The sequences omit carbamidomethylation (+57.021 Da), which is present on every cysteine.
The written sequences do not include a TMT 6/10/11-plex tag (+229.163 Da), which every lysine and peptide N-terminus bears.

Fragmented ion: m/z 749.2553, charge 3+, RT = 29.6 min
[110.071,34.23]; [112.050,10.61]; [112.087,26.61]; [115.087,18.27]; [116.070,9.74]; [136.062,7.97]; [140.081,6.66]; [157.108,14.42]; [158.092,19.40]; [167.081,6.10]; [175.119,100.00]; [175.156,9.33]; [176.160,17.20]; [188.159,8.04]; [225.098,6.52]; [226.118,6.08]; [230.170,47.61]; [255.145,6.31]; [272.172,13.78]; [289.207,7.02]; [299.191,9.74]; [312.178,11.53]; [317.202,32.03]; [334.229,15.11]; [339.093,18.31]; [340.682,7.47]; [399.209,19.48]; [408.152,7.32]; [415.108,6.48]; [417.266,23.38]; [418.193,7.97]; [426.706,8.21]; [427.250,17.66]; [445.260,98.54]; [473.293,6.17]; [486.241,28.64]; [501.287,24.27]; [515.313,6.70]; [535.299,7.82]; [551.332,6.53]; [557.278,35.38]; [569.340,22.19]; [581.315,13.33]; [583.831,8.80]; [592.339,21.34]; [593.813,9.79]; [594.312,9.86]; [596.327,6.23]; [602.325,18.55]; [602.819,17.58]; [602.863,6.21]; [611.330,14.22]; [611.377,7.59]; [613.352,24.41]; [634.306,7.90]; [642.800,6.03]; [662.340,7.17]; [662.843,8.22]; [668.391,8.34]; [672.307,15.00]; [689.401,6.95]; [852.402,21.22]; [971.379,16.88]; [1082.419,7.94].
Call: SQPS[Phospho]S[Phospho]GDEDS[Phospho]DDASSHR, 0.95
Modifications: phosphorylation on S4, phosphorylation on S5 and phosphorylation on S10 | Formula: C74[13C]4H124N24[15N]O46P3 | Theoretical neutral mass: 2244.7450 Da | Backbone bonds with an ion: 8 of 16 | Protein: G patch domain-containing protein 8 (GPATCH8, Q9UKJ3) | Location: 811-827 | Organism: Homo sapiens | Order not shown by the fragments: P3-D11
Peak labels:
[110.071,34.23] <imm H>; [112.050,10.61] <unassigned>; [112.087,26.61] <imm R-NH3>; [115.087,18.27] <unassigned>; [116.070,9.74] <unassigned>; [136.062,7.97] <unassigned>; [140.081,6.66] <unassigned>; [157.108,14.42] <y1-H2O>; [158.092,19.40] <y1-NH3>; [167.081,6.10] <unassigned>; [175.119,100.00] <y1>; [175.156,9.33] <unassigned>; [176.160,17.20] <unassigned>; [188.159,8.04] <unassigned>; [225.098,6.52] <int. SH>; [226.118,6.08] <int. QP>; [230.170,47.61] <whole tag>; [255.145,6.31] <unassigned>; [272.172,13.78] <unassigned>; [289.207,7.02] <a1>; [299.191,9.74] <unassigned>; [312.178,11.53] <y2>; [317.202,32.03] <b1>; [334.229,15.11] <unassigned>; [339.093,18.31] <unassigned>; [340.682,7.47] <unassigned>; [399.209,19.48] <y3>; [408.152,7.32] <unassigned>; [415.108,6.48] <unassigned>; [417.266,23.38] <a2>; [418.193,7.97] <unassigned>; [426.706,8.21] <unassigned>; [427.250,17.66] <b2-H2O>; [445.260,98.54] <b2>; [473.293,6.17] <unassigned>; [486.241,28.64] <y4>; [501.287,24.27] <unassigned>; [515.313,6.70] <unassigned>; [535.299,7.82] <unassigned>; [551.332,6.53] <unassigned>; [557.278,35.38] <y5>; [569.340,22.19] <unassigned>; [581.315,13.33] <unassigned>; [583.831,8.80] <unassigned>; [592.339,21.34] <unassigned>; [593.813,9.79] <unassigned>; [594.312,9.86] <unassigned>; [596.327,6.23] <unassigned>; [602.325,18.55] <unassigned>; [602.819,17.58] <unassigned>; [602.863,6.21] <unassigned>; [611.330,14.22] <b4-H3PO4>; [611.377,7.59] <unassigned>; [613.352,24.41] <unassigned>; [634.306,7.90] <unassigned>; [642.800,6.03] <unassigned>; [662.340,7.17] <unassigned>; [662.843,8.22] <unassigned>; [668.391,8.34] <unassigned>; [672.307,15.00] <y6>; [689.401,6.95] <unassigned>; [852.402,21.22] <unassigned>; [971.379,16.88] <y9-H3PO4>; [1082.419,7.94] <unassigned>.

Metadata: The sample was taken from Homo sapiens. Sample conditions: strain: KKU-100; material: biliary tract cancer cells; extract: IMAC phosphopeptide enrichment. Peptides were produced with trypsin as the protease. Instrument: Q Exactive.